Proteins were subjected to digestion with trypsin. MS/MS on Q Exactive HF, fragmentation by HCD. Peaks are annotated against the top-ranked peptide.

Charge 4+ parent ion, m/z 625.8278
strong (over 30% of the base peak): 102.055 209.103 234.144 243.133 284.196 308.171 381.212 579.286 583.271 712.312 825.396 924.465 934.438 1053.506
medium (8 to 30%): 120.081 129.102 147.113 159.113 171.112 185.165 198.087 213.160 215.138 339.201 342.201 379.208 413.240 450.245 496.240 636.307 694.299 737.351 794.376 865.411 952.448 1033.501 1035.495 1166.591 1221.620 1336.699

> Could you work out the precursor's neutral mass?
2499.282 Da, i.e. (m/z − 1.00728) × 4.

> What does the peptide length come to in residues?
Its length is 25 residues.

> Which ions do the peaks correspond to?
y1 147.113
y2 234.144
y3 381.212
y4 496.240
y5 583.271
y6 712.312
y7 825.396
y8 924.465
y9 1053.506
y10 1166.591
y12 1336.699
b2 209.103
b3 308.171
b4 379.208
b5 450.245
b6 579.286
b7 636.307
b14 1221.620
y1-H2O 129.102
y6-H2O 694.299
y9-H2O 1035.495
b12-H2O 1033.501
int VA 171.112
int VI-CO 185.165
int VI 213.160
int LE-CO 215.138
int LE 243.133
int IIG 284.196
int LEV 342.201
int GLLE 413.240
Imm-E 102.055
Imm-F 120.081

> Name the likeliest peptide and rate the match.
  AHVAAEGAGSSIIGLLEVIESDFSK: 0.99

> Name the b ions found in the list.
b2, b3, b4, b5, b6, b7 and b14.

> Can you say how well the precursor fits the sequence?
Error -1.4 ppm vs. calculated m/z 625.8287.